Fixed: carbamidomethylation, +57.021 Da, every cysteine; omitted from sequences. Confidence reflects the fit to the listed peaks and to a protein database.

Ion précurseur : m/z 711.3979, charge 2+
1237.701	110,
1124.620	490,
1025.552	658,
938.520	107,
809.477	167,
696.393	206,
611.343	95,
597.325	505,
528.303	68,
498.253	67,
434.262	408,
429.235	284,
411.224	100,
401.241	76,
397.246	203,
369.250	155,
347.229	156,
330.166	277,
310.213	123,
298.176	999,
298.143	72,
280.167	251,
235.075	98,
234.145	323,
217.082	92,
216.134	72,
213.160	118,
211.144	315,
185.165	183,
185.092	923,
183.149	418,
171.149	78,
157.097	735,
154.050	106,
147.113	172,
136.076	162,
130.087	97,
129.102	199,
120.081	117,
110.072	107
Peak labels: 129.102 -> y1-H2O, 130.087 -> y1-NH3, 136.076 -> immonium Y, 147.113 -> y1, 157.097 -> a2, 183.149 -> internal-PI-CO, 185.092 -> b2, 185.165 -> internal-IV-CO, 211.144 -> internal-PI, 213.160 -> internal-IV, 216.134 -> y2-H2O, 217.082 -> internal-SE, 234.145 -> y2, 280.167 -> b3-H2O, 298.176 -> b3, 310.213 -> internal-PIV, 330.166 -> internal-SEL, 347.229 -> y3, 369.250 -> a4, 397.246 -> b4, 429.235 -> internal-IVSE, 434.262 -> y4, 597.325 -> y5, 696.393 -> y6, 809.477 -> y7, 938.520 -> y8, 1025.552 -> y9, 1124.620 -> y10, 1237.701 -> y11
Putative peptide: SPIVSELVYSLSK
Probability: 0.90
Other candidates: SPIVSELVYSISK, probability 0.10
Formula: C65H108N14O21
Calculated monoisotopic mass: 1420.7813 Da
Matched intensity: 90%
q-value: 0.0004

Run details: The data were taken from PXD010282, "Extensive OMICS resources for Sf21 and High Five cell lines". The study's record names Spodoptera frugiperda and Trichoplusia ni. Conditions of this sample: strain: Sf21; material: cells; extract: tryptic peptides, high pH reversed-phase prefractionated; method: MaxQuant Andromeda peak list, HCD FTMS. Cleavage enzyme: trypsin. Charge deconvolution was applied to those fragments whose charge was readable.